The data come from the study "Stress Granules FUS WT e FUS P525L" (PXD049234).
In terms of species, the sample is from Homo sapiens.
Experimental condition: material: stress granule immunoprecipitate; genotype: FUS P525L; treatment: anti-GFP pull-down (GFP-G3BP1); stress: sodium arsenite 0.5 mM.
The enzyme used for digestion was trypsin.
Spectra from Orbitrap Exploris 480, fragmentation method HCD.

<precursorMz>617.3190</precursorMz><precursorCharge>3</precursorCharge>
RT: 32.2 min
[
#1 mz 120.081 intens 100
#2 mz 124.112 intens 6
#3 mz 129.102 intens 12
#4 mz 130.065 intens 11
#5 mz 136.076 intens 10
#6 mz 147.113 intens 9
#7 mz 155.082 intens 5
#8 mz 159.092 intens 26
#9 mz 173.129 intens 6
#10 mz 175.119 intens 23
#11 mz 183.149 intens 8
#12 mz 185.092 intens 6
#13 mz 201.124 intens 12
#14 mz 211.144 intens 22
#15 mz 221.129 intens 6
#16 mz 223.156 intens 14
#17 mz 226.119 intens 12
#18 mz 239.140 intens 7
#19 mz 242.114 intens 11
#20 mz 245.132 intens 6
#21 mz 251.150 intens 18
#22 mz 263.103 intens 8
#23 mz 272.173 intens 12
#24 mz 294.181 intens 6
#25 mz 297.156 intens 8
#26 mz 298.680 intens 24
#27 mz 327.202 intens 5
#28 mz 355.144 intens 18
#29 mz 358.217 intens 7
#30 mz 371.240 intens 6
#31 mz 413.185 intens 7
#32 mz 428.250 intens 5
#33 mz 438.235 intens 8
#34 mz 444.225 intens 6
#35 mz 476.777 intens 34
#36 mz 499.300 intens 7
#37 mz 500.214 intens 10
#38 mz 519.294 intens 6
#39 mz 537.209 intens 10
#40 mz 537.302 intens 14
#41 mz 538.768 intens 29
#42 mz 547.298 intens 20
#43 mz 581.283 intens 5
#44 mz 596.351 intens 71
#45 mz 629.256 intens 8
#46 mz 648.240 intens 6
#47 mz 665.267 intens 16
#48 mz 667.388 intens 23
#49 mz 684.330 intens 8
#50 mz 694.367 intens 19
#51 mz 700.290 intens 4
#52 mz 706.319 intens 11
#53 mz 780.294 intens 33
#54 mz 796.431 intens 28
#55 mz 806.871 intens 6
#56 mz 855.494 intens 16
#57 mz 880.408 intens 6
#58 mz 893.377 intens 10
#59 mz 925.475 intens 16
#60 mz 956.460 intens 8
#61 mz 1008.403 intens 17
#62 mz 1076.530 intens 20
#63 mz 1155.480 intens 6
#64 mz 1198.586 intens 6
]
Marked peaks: y1 at 175.119, y2 at 272.173, y3 at 371.240, y4 at 499.300, y5 at 596.351, y5++ at 298.680, y6 at 667.388, y7 at 796.431, y10 at 1198.586, b3 at 242.114, b9 at 925.475, b5-H2O at 438.235, b6-H2O at 537.302, int. APQ at 297.156, int. PSWE at 500.214, int. PSWEE at 629.256, int. PSWEEA at 700.290, W immonium at 159.092
Best match: SGPLTVPSWEEAPQVPR (99%)
PTMs: none | Elemental formula: C83H128N22O26 | Monoisotopic mass: 1848.9370 Da | Mass error: -1.0 ppm | Intensity explained: 33% | Backbone bonds with an ion: 10 of 16 | Source protein: Centrobin (CNTROB, Q8N137) | Precursor neutral mass: 1848.935 Da | Stretches of unproven order: S1-P3, L4-P7, S8-W9